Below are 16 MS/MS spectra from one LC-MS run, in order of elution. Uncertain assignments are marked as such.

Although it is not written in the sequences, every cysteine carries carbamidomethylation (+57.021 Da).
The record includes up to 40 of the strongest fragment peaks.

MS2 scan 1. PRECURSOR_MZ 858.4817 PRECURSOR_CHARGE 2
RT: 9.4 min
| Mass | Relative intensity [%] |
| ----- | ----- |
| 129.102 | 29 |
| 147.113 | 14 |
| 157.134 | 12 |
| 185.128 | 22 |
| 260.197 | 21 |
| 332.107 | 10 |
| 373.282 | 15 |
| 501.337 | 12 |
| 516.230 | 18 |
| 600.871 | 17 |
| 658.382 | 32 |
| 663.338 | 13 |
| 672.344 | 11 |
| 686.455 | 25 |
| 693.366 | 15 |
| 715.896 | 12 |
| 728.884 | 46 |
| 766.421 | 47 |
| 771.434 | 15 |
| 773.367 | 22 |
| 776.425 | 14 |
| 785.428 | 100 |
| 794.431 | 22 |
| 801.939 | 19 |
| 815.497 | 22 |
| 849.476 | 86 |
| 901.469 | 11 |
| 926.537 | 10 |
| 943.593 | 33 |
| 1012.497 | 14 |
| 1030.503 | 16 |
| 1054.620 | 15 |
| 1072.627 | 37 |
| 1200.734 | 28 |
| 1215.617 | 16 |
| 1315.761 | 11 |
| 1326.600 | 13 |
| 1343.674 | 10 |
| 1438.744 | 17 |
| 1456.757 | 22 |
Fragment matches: no assignments
Sequences that fit: unassigned

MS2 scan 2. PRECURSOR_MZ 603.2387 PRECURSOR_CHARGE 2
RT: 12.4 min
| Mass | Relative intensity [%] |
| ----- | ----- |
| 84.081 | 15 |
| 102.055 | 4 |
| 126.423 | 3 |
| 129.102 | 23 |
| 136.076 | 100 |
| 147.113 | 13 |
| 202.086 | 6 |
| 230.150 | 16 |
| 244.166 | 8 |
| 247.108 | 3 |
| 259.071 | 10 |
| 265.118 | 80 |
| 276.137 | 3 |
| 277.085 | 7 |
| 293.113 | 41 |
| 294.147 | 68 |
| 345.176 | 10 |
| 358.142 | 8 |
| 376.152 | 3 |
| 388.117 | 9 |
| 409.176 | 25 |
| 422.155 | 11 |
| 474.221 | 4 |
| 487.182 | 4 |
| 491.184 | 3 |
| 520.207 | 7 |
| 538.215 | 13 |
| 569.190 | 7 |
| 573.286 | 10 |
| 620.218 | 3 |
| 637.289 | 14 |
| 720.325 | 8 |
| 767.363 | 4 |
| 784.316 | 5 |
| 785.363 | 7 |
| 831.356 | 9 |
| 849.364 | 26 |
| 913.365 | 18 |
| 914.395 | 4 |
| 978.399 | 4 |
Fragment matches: no assignments
Sequences that fit: no peptide assigned

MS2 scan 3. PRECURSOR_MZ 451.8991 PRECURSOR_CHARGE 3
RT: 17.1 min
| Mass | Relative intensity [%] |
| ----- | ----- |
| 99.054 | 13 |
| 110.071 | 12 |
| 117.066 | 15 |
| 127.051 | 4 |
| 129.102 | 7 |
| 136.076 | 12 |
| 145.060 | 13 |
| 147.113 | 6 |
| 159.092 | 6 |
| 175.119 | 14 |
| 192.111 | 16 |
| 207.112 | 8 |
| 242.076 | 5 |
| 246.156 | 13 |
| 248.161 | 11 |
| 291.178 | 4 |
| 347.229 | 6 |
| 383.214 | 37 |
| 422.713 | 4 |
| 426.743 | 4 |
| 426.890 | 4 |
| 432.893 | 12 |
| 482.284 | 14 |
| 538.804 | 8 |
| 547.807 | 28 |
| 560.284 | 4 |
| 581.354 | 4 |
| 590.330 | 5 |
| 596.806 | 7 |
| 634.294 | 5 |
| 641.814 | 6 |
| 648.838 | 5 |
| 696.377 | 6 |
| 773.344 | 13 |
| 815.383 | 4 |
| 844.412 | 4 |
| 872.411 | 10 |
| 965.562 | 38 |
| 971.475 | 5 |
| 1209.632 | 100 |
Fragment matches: y11 at 1209.632, y3 at 383.214, y3(2+) at 192.111, a2 at 117.066, y1 at 175.119, b2 at 145.060, y2 at 246.156, imm(H) at 110.071, y11-NH3(2+) at 596.806, b10 at 971.475, b2-H2O at 127.051
Sequences that fit:
- GSQQGAARNTHAR: 0.35

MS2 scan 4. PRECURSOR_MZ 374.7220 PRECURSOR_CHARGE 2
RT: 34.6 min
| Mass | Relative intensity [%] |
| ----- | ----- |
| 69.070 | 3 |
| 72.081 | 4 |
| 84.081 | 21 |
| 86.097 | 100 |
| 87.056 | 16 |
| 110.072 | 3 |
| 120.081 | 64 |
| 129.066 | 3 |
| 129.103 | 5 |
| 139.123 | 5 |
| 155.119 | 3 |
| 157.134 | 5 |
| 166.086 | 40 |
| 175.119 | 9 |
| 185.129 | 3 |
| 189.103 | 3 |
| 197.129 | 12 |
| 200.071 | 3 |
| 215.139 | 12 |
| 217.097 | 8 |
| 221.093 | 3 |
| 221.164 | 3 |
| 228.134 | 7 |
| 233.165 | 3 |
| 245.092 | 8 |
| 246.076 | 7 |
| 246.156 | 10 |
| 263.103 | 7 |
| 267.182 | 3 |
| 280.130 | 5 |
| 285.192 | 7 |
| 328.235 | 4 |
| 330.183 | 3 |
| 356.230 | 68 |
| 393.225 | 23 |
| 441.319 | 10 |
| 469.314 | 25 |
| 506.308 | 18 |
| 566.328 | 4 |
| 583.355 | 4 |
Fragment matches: no assignments
Sequences that fit: none found

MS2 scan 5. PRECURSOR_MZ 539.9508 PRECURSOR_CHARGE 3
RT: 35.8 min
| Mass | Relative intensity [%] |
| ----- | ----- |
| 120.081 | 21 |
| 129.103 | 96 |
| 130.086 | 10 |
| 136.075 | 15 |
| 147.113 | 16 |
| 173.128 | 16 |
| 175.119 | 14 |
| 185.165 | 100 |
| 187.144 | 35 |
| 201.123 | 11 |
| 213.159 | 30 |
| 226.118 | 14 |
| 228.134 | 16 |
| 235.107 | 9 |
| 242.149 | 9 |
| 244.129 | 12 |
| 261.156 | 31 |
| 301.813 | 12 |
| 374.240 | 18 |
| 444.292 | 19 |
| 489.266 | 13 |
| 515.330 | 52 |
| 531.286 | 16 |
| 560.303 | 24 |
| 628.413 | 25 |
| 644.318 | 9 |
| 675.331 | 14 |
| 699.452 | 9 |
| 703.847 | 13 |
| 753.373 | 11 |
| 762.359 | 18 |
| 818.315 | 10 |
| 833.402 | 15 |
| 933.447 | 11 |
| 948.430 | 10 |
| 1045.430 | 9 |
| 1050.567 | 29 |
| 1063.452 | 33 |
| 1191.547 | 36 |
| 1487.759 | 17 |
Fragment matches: y5 at 515.330, y6 at 628.413, y4 at 444.292, y1 at 175.119, y7 at 699.452
Sequences that fit:
- GKM[+15.9949]EVDNEAIAAVVR: 0.90
Protein's organism: Sordaria macrospora
Order not shown by the fragments: G1-E8, A12-V14

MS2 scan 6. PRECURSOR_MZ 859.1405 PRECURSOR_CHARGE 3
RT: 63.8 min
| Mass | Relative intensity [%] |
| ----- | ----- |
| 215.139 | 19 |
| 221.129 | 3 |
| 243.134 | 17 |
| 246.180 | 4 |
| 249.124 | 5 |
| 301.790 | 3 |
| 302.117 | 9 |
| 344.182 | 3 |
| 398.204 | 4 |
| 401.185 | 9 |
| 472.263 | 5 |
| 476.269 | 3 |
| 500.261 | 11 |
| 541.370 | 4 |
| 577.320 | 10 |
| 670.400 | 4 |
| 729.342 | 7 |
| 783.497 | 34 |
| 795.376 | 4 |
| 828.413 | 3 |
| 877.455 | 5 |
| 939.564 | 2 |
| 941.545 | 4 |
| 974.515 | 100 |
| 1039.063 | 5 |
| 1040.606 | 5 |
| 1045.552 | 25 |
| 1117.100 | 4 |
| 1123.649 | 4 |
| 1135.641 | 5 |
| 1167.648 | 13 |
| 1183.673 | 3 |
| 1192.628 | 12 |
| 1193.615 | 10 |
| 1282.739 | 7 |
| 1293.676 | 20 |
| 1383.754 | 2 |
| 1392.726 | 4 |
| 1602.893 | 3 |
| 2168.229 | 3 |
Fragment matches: no assignments
Sequences that fit: none found

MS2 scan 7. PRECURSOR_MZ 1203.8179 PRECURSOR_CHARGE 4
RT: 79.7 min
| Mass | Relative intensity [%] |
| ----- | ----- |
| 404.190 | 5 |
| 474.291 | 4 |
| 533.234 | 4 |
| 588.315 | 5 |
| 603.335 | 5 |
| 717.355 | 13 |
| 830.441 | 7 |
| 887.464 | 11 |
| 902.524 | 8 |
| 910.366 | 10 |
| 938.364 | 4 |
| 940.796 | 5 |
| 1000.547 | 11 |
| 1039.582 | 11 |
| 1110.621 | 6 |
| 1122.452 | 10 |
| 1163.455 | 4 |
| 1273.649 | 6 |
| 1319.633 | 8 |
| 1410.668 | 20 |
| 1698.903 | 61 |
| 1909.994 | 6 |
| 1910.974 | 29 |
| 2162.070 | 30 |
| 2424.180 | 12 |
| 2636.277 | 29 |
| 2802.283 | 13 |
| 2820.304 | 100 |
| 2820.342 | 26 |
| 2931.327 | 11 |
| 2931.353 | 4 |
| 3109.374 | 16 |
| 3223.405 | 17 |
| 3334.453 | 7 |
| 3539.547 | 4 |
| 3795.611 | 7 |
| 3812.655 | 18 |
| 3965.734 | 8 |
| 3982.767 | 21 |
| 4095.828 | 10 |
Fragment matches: no assignments
Sequences that fit: no peptide assigned

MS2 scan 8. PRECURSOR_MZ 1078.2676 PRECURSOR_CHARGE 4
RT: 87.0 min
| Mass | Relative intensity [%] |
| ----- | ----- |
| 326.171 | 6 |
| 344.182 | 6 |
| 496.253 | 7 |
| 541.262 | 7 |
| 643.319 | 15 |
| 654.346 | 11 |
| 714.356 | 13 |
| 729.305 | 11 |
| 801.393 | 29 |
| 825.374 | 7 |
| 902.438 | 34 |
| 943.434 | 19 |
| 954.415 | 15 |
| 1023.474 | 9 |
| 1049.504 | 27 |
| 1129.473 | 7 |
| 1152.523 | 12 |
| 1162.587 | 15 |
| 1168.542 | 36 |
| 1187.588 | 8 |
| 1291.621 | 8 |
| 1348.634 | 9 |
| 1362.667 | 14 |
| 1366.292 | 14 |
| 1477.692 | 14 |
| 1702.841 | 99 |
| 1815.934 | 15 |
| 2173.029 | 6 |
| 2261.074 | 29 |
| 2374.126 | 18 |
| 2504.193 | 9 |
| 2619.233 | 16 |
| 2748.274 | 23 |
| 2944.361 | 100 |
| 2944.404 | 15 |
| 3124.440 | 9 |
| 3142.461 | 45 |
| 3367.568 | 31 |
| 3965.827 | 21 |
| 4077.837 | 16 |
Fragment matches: no assignments
Sequences that fit: no confident match

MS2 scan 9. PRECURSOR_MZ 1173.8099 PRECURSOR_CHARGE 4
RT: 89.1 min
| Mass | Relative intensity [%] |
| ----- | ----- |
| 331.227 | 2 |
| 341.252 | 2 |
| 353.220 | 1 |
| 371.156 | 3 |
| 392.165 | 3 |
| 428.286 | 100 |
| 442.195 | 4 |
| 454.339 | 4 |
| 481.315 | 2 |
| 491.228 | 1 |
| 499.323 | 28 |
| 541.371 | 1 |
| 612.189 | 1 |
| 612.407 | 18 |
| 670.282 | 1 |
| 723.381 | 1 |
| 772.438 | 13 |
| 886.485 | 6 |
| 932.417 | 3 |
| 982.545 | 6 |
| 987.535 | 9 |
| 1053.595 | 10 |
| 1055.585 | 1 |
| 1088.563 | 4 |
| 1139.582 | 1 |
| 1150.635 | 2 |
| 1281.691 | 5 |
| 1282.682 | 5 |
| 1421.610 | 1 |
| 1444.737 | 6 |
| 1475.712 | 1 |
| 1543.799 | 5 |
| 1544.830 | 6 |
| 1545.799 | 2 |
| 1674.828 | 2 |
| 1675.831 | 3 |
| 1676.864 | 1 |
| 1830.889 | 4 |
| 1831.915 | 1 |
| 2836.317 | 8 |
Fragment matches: no assignments
Sequences that fit: no reliable match

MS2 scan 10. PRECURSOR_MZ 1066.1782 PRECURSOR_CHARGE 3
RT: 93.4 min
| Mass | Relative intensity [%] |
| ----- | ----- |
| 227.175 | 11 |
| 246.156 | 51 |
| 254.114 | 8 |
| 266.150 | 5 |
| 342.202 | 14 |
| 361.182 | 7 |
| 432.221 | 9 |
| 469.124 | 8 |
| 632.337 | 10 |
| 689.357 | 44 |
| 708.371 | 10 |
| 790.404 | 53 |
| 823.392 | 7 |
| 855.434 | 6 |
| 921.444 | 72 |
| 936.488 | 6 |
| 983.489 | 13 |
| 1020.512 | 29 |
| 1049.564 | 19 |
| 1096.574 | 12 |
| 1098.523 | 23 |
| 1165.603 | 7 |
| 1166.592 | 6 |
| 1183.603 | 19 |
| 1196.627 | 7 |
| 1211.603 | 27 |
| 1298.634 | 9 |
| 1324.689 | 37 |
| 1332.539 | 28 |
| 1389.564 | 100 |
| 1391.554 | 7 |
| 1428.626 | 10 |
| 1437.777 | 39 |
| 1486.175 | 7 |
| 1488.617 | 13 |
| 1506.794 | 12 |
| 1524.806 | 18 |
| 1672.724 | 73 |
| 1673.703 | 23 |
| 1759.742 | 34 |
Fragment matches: no assignments
Sequences that fit: unidentified

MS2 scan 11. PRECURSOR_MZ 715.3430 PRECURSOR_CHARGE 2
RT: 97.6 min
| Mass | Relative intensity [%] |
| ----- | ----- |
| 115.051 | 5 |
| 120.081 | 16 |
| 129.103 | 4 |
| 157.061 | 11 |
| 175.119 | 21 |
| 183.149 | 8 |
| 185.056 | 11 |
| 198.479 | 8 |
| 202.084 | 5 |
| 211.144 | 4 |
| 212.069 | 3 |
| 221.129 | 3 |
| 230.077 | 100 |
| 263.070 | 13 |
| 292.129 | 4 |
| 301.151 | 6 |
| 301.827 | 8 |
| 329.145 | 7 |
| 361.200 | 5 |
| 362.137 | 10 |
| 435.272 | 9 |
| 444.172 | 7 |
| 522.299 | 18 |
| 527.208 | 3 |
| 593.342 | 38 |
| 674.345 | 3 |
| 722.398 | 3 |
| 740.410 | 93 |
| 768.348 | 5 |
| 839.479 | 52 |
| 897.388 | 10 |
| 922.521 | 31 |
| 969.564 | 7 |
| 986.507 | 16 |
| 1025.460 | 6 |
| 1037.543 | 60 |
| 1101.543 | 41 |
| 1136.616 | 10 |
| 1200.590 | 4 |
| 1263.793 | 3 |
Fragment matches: no assignments
Sequences that fit: unassigned

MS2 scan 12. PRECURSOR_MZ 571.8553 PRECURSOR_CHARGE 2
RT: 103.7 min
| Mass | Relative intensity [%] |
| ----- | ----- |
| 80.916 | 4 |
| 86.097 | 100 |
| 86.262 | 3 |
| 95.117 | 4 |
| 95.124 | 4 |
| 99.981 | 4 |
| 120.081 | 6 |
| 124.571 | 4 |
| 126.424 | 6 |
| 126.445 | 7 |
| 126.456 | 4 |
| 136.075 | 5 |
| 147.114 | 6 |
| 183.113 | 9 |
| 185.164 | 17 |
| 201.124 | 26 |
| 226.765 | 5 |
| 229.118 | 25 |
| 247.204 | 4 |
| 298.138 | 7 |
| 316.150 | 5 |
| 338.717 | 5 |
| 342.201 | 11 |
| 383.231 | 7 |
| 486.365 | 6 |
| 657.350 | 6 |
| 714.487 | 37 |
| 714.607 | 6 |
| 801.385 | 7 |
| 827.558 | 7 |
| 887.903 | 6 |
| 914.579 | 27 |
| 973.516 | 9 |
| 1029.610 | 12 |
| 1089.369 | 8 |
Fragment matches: no assignments
Sequences that fit: no reliable match

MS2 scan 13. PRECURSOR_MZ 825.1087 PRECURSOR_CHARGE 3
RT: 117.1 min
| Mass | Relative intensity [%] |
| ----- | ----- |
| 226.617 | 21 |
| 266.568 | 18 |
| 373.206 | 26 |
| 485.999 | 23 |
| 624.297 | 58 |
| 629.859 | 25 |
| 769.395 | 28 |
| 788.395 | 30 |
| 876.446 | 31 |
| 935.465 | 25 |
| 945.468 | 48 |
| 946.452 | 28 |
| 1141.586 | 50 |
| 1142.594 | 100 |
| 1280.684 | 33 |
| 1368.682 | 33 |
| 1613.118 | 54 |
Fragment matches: no assignments
Sequences that fit: unidentified

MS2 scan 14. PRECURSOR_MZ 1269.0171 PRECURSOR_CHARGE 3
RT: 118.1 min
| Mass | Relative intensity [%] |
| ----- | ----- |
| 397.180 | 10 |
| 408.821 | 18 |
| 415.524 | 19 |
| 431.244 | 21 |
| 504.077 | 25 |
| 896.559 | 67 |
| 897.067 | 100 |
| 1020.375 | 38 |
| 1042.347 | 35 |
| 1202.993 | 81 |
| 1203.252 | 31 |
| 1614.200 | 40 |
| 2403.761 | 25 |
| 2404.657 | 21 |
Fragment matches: no assignments
Sequences that fit: unknown

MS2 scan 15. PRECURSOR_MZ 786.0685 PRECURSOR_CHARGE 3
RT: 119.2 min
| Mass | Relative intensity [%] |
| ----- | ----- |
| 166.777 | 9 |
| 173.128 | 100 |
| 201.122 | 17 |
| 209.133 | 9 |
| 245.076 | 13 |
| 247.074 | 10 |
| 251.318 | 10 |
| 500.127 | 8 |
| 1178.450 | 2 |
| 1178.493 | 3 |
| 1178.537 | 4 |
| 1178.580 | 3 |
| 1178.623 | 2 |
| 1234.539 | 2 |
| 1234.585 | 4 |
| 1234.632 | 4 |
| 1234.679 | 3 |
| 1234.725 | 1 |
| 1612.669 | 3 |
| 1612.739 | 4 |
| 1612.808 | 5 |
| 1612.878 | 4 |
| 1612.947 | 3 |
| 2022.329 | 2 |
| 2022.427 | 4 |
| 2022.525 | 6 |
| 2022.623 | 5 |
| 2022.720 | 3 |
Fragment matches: no assignments
Sequences that fit: unassigned

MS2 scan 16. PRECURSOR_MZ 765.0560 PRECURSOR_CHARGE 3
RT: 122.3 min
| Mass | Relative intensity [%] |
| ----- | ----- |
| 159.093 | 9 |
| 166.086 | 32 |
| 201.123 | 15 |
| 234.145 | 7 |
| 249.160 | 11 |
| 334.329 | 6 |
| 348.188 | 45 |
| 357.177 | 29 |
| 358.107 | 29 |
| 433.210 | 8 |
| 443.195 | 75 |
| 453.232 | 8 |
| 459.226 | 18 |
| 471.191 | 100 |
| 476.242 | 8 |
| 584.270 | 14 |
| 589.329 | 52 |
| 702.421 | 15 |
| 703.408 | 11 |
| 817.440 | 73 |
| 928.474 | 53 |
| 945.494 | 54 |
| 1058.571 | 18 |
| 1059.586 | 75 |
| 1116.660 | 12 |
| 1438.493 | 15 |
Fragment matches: no assignments
Sequences that fit: unassigned

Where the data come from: Sample species: Sordaria macrospora. Conditions of this sample: strain: R19027 (wild type); genotype: wild type; genome: PRJNA391581; material: mycelium; time: 7 days; medium: BMM liquid medium; method: trypsin digestion, pH 8. The protein sample was treated with trypsin for digestion.